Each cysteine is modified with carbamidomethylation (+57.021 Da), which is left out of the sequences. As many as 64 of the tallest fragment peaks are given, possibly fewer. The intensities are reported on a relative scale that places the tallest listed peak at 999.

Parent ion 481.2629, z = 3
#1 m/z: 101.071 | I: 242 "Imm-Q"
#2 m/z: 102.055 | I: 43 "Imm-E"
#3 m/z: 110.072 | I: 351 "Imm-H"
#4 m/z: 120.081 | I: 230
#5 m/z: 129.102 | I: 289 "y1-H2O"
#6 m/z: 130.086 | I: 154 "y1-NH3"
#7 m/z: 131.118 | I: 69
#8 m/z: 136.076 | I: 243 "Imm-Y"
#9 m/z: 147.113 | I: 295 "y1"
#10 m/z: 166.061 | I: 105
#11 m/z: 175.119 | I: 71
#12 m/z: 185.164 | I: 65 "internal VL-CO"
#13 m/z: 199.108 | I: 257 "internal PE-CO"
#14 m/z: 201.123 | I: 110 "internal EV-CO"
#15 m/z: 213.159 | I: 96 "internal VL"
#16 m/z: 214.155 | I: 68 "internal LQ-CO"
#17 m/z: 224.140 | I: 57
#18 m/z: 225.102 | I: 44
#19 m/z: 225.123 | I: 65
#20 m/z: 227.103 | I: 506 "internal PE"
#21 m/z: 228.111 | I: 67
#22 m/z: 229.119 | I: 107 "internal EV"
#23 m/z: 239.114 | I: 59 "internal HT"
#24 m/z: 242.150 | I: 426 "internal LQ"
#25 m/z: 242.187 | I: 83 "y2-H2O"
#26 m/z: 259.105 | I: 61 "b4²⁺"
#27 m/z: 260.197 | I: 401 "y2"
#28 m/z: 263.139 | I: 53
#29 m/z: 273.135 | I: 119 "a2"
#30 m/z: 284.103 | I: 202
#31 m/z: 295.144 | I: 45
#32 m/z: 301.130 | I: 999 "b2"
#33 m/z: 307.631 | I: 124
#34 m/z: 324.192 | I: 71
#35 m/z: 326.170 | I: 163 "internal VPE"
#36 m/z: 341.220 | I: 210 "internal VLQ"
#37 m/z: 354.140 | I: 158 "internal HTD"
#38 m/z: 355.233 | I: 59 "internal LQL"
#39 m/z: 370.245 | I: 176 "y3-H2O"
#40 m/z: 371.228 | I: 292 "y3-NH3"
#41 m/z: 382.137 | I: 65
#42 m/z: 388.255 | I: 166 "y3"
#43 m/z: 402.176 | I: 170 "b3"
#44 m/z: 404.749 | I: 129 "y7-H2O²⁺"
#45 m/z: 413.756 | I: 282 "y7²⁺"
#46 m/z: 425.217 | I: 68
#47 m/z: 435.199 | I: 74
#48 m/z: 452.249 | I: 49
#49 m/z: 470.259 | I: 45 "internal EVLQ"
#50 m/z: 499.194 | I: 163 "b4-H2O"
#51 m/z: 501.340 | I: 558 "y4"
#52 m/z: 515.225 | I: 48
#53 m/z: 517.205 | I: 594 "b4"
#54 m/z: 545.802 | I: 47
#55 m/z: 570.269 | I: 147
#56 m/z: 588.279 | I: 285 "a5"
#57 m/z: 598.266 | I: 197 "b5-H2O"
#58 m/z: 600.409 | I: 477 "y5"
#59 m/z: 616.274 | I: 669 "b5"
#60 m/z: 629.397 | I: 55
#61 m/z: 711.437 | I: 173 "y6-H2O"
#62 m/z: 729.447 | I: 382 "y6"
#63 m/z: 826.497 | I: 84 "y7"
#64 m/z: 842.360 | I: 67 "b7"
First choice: YHTDVPEVLQLK [0.99]
Calculated monoisotopic mass: 1440.7613 Da
Precursor mass error: +3.9 ppm
Explained intensity: 86%
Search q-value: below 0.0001
Precursor neutral mass: 1440.767 Da
Order not shown by the fragments: Y1-H2

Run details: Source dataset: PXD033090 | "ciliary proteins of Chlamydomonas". Species: Chlamydomonas reinhardtii. Experimental condition: strain: 21gr (CC-1690, mt+); genotype: wild type; material: cilia. Peptides were generated by digestion with trypsin. Fragmentation was carried out by HCD, with Q Exactive HF as the instrument.